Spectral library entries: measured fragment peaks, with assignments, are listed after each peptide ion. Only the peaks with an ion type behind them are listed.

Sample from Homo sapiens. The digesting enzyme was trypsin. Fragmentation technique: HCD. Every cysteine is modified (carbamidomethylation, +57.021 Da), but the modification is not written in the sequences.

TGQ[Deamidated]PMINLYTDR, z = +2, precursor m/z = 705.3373
131.081 [0.10] a2
136.075 [0.05] imm Y
159.076 [0.53] b2
175.119 [0.26] y1
187.071 [0.09] GQ[Deamidated] internal
201.105 [0.36] PM-CO internal
227.102 [0.06] Q[Deamidated]P internal
228.134 [0.03] IN internal
229.100 [0.51] PM internal
260.123 [0.04] a3
270.107 [0.06] b3-H2O
284.123 [0.03] GQ[Deamidated]P internal
288.118 [0.20] b3
290.145 [0.05] y2
342.183 [0.14] PMI internal
385.171 [0.03] b4
391.192 [0.18] y3
456.226 [0.08] PMIN internal
516.213 [0.07] b5
537.231 [0.03] y4-NH3
553.272 [0.05] y9-NH3^2+
554.255 [0.43] y4
561.783 [0.74] y9^2+
569.310 [0.06] PMINL internal
617.297 [0.05] y10-H2O^2+
629.298 [0.05] b6
667.338 [0.33] y5
764.360 [0.05] y6-NH3
781.381 [0.82] y6
877.437 [0.03] y7-NH3
894.465 [0.74] y7
1025.505 [0.32] y8
1105.529 [0.02] y9-NH3
1122.558 [0.93] y9
1123.553 [1.00] y9 iso1
Chance of being right: 0.99

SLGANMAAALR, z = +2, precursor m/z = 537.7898
129.066 [0.01] GA internal
158.092 [0.02] y1-NH3
171.113 [0.01] LG internal
173.128 [0.74] a2
175.119 [0.09] y1
201.123 [0.16] b2
243.108 [0.04] GAN internal
246.090 [0.02] NM internal
258.145 [0.18] b3
271.176 [0.01] y2-NH3
288.203 [0.03] y2
301.187 [0.03] a4
311.171 [0.01] b4-H2O
317.126 [0.01] ANM internal
329.181 [0.02] b4
342.213 [0.01] y3-NH3
359.241 [0.07] y3
426.198 [0.05] b5-NH3
430.277 [0.17] y4
501.314 [0.38] y5
632.354 [0.22] y6
729.371 [0.04] y7-NH3
746.397 [0.36] y7
817.432 [0.11] y8
857.425 [0.04] y9-NH3
874.455 [1.00] y9
Chance of being right: 0.99

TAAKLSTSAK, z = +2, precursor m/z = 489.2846
129.102 [0.79] y1-H2O
130.086 [0.14] y1-NH3
145.097 [0.66] a2
147.112 [0.32] y1
173.092 [0.74] b2
200.139 [0.39] y2-H2O
218.150 [0.13] y2
226.117 [0.02] b3-H2O
244.127 [0.15] b3
305.181 [0.10] y3
313.223 [0.02] AKL internal
367.724 [0.22] y7^2+
372.222 [0.03] b4
394.242 [0.02] y8-H2O^2+
403.242 [0.59] y8^2+
406.228 [0.10] y4
438.759 [0.39] y9^2+
480.281 [0.16] prec-H2O^2+
480.778 [0.18] prec-H2O^2+ iso1
485.308 [0.16] b5
493.259 [0.49] y5
572.334 [0.03] b6
588.334 [0.11] y6-H2O
606.345 [1.00] y6
673.392 [0.02] b7
734.437 [0.41] y7
760.411 [0.03] b8
805.476 [0.78] y8
831.455 [0.05] b9
876.510 [0.03] y9
Chance of being right: 0.99